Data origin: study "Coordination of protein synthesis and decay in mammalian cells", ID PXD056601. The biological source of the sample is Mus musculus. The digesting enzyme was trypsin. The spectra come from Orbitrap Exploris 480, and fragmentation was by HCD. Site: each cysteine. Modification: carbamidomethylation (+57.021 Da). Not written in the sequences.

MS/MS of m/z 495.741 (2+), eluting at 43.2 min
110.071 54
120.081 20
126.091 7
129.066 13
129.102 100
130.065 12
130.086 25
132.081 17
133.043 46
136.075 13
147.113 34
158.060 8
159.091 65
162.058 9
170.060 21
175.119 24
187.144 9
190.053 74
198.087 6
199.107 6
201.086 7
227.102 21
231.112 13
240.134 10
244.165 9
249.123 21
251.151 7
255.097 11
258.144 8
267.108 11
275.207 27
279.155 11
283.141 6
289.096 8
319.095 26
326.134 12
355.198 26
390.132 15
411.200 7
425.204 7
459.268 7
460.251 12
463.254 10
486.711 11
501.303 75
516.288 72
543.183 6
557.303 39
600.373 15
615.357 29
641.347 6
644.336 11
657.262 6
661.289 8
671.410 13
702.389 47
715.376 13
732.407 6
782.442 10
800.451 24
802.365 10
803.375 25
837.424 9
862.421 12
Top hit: GACSVGANVR, probability 99%
Modifications: only the fixed ones; Molecular formula: C38H67N15O14S; Share of listed intensity explained: 20%; Bond coverage: 6 of 9; Protein: Tubulin-specific chaperone D (Tbcd, Q8BYA0); Residues: 457-466; Taxon: Mus musculus; Neutral mass: 989.467 Da; Residues whose order the peaks leave open: G1-A2, A7-V9
Fragment ions: 175.119 = y_1 | 459.268 = y_4 | 516.288 = y_5 | 615.357 = y_6 | 702.389 = y_7 | 862.421 = y_8 | 129.066 = b_2 | 289.096 = b_3 | 133.043 = C(cam) immonium